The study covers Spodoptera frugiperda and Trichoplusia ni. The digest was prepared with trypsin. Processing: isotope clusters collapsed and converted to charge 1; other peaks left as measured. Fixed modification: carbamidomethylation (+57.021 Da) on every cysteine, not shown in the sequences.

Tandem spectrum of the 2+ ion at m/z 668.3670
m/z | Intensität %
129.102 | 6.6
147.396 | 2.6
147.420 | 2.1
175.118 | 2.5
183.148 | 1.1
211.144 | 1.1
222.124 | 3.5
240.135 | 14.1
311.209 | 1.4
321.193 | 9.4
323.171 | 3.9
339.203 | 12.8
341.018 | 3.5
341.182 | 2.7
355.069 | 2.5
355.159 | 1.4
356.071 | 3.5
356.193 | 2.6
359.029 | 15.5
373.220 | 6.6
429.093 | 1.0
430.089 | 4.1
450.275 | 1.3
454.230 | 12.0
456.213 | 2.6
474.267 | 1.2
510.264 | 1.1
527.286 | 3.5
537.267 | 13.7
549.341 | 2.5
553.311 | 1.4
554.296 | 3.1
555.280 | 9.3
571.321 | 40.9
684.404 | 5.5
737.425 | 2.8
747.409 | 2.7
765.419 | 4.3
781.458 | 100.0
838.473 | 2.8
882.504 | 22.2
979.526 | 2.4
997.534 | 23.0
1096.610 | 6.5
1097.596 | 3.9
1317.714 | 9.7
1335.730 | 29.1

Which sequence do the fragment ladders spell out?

Precursor m/z 668.3670, charge 2+, neutral mass 1334.719 Da.

y ladder, starting at 19.018 for water plus a proton, read from the C-terminus:
y1 175.118: +156.100 = R
y3 373.220: +198.102 = perhaps P + T (order unknown)
y4 474.267: +101.047 = T
y5 571.321: +97.054 = P
y6 684.404: +113.083 = L/I
y7 781.458: +97.054 = P
y8 882.504: +101.046 = T
y9 997.534: +115.030 = D
y10 1096.610: +99.076 = V
Delta mass, final y ion to intact peptide (MH+): 239.12 = an unassigned stretch

Take a proton (1.007) as the start and read the b series from the N-terminus:
b? 240.135: +239.128 = an unassigned stretch
b? 339.203: +99.068 = V
b? 454.230: +115.027 = D
b? 555.280: +101.050 = T
b? 765.419: +210.139 = perhaps L/I + P (order unknown)

These steps get as far as [239.128 Da]VDTPLPT[198.102 Da]R, leaving the gaps open. L = Leu or Ile.

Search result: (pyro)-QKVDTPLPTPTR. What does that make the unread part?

239.128 Da is (pyro)-QK, whose residues add up to 239.127.
198.102 Da is PT, whose residues add up to 198.100.
Total: 1334.719 Da calculated, 1334.719 Da from the precursor.

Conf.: 0.99
What each peak is: 781.46 (y7) | 571.32 (y5) | 1335.73 (prec) | 997.53 (y9) | 882.50 (y8) | 240.14 (b2) | 537.27 (b5-18) | 339.20 (b3) | 454.23 (b4) | 321.19 (b3-18) | 555.28 (b5) | 373.22 (y3) | 1096.61 (y10) | 684.40 (y6) | 765.42 (b7) | 222.12 (b2-18) | 527.29 (a5) | 554.30 (y5-17) | 737.43 (a7) | 747.41 (b7-18) | 356.19 (y3-17) | 175.12 (y1) | 979.53 (y9-18) | 311.21 (a3) | 553.31 (y5-18) | 474.27 (y4) | 211.14 (int. PL) | 183.15 (int. PL-28)